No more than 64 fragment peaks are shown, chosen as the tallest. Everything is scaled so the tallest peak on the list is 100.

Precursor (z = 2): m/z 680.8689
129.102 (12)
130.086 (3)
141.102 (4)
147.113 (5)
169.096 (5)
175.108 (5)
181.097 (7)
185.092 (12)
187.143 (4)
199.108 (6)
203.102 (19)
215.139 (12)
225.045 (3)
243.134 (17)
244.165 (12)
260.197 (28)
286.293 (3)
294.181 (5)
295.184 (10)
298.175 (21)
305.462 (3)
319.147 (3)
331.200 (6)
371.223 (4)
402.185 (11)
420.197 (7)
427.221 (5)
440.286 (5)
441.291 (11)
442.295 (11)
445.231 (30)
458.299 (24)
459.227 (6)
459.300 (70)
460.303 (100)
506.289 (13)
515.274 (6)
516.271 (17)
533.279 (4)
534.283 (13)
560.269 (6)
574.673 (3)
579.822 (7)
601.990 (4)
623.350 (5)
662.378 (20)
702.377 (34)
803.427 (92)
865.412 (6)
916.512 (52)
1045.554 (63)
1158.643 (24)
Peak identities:
129.102	y1-H2O
130.086	y1-NH3
147.113	y1
175.108	a2
185.092	b2-H2O
187.143	int TI-CO
203.102	b2
215.139	int TI
243.134	int IE
244.165	y2
298.175	b3-H2O
427.221	b4-H2O
445.231	b4
579.822	y11²⁺
702.377	y7
803.427	y8
916.512	y9
1045.554	y10
1158.643	y11
Likeliest peptide: TTIEITGGSEKPK
Confidence in the match: 99%
Alternative assignments: -
Chemical formula: C58H101N15O22 | Calculated monoisotopic mass: 1359.7246 Da | Error: -1.0 ppm | Share of listed intensity explained: 50% | Backbone bonds with an ion: 7 of 12 | From protein: Uncharacterized protein LOC113505626 isoform X1 (LOC113505626, A0A7E5WTR7) | Species: Trichoplusia ni | Precursor neutral mass: 1359.723 Da | Order not fixed by the main ion series: G7-K11

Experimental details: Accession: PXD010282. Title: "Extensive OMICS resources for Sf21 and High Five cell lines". Species in the dataset: Spodoptera frugiperda and Trichoplusia ni. Recorded for this sample: strain: High Five; material: cells; extract: tryptic peptides, high pH reversed-phase prefractionated; method: MaxQuant Andromeda peak list, HCD FTMS. Enzyme: trypsin. Note that fragments of known charge are reported as if singly charged.